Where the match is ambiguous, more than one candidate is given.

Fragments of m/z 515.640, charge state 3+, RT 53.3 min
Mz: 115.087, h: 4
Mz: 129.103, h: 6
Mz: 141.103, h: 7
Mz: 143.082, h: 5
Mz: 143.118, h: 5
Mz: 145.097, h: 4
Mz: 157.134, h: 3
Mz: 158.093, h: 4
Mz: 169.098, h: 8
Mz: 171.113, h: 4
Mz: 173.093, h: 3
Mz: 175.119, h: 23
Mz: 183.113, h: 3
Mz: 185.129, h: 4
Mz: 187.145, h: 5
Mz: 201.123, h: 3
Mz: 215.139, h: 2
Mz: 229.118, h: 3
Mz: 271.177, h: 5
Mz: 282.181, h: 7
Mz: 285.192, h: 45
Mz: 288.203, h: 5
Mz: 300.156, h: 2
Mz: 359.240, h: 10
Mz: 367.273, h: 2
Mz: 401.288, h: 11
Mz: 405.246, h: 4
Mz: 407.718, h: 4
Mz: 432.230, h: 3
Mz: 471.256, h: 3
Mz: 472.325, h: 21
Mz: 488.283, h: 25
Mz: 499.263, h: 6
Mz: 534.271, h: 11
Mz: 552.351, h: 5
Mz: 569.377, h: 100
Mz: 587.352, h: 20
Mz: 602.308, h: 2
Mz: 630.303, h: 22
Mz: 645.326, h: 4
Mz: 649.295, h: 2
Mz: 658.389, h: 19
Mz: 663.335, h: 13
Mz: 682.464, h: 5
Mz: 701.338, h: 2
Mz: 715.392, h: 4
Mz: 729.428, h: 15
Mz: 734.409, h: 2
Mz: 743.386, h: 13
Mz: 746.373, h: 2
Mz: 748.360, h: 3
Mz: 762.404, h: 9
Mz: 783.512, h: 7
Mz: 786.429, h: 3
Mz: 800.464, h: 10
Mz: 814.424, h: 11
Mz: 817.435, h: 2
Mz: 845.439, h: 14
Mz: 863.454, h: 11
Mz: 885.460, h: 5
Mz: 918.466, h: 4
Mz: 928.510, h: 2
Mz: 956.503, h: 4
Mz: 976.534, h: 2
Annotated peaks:
| m/z | ion |
|---|---|
| 141.103 | int. PA-CO |
| 157.134 | int. AL-CO |
| 158.093 | y1-NH3 |
| 169.098 | int. PA |
| 175.119 | y1 |
| 183.113 | int. VT-H2O |
| 185.129 | int. AL |
| 187.145 | int. TL-CO |
| 201.123 | int. VT |
| 215.139 | int. TL |
| 229.118 | int. EV |
| 271.177 | y2-NH3 |
| 282.181 | int. LPA |
| 285.192 | y5++ |
| 288.203 | y2 |
| 401.288 | y3 |
| 405.246 | b3 |
| 432.230 | b7++ |
| 472.325 | y4 |
| 552.351 | y5-NH3 |
| 569.377 | y5 |
| 645.326 | b5-H2O |
| 663.335 | b5 |
| 682.464 | y6 |
| 734.409 | a6 |
| 762.404 | b6 |
| 783.512 | y7 |
| 845.439 | b7-H2O |
| 863.454 | b7 |
| 976.534 | b8 |
Top hit: KYLEEVTLPALLR [99%]
Molecular formula: C72H121N17O20 | Monoisotopic mass: 1543.8974 Da | Intensity explained: 58% | Bonds covered: 9 of 12 | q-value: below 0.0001 | Measured neutral mass: 1543.898 Da

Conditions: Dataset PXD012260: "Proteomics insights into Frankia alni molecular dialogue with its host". The sample derives from Frankia alni ACN14a. Sample details: strain: ACN14a. Digestion of the proteins employed trypsin. Instrument: Q Exactive.